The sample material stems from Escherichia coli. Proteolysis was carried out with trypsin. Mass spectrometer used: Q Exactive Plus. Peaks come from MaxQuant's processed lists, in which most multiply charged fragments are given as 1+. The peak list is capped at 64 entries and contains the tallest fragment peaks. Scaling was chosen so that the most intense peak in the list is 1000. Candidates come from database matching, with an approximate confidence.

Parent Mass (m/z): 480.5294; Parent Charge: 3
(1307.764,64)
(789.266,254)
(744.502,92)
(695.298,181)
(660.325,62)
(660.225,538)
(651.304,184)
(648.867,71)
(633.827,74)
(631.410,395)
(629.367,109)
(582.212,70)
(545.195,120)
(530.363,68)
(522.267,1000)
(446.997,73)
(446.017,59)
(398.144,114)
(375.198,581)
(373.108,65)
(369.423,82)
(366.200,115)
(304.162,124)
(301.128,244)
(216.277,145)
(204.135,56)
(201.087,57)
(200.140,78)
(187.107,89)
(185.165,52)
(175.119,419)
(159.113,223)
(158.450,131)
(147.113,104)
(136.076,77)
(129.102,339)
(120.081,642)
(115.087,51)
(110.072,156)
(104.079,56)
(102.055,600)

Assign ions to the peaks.
175.12 y1 +R | 304.16 y2 +E | 375.20 y3 +A | 522.27 y4 +F | 651.30 y5 +E | 301.13 b2 +HY | 545.20 b4 +DE | 660.23 b5 +D | 789.27 b6 +E | 398.14 b3-H2O | 201.09 int AE | 102.06 imm(E) | 110.07 imm(H) | 120.08 imm(F) | 136.08 imm(Y)

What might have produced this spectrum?
1. HYDEDEEFAER, probability 99%

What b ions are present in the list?
b2, b4, b5 and b6.